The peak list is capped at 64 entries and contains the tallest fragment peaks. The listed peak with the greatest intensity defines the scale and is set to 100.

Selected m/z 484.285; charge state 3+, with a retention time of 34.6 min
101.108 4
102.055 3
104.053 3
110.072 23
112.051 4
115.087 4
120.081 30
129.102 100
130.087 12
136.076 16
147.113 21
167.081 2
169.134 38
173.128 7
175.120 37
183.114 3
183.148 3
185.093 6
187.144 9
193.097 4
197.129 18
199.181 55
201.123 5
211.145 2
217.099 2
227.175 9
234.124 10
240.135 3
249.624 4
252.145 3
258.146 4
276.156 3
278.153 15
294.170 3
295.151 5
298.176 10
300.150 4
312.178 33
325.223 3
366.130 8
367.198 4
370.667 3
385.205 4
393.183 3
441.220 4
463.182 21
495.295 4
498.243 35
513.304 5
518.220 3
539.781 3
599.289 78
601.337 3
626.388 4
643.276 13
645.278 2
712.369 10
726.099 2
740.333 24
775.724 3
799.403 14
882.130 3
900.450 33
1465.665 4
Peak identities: 599.289 = y5+, 199.181 = a2+, 169.134 = b3-H2O++, 175.120 = y1+, 498.243 = y4+, 312.178 = y2+, 900.450 = y8+, 110.072 = imm(H), 197.129 = internal PV, 799.403 = y7+, 712.369 = y6+, 298.176 = internal PVT, 227.175 = b2+, 173.128 = internal VT-CO, 201.123 = internal VT, 295.151 = y2-NH3+, 441.220 = y3+, 385.205 = internal PVTS, 249.624 = y4++, 300.150 = y5++, 101.108 = imm(K), 183.114 = internal VT-H2O, 325.223 = internal KPV, 539.781 = y10-H2O++, 102.055 = imm(E)
Possible sequences:
- LIKPVTSITGEHR, probability 0.99
Modified residues: none | Theoretical neutral mass: 1449.8304 Da | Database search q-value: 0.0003 | Source protein: Flavin reductase like domain-containing protein (TPE_2582, S6A969) | Location: 17-29 | Residues the ladder does not order: K3-V5

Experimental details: The sample: organism: Treponema pedis; material: cell pellet. Protein cleavage by trypsin. Which instrument? Q Exactive.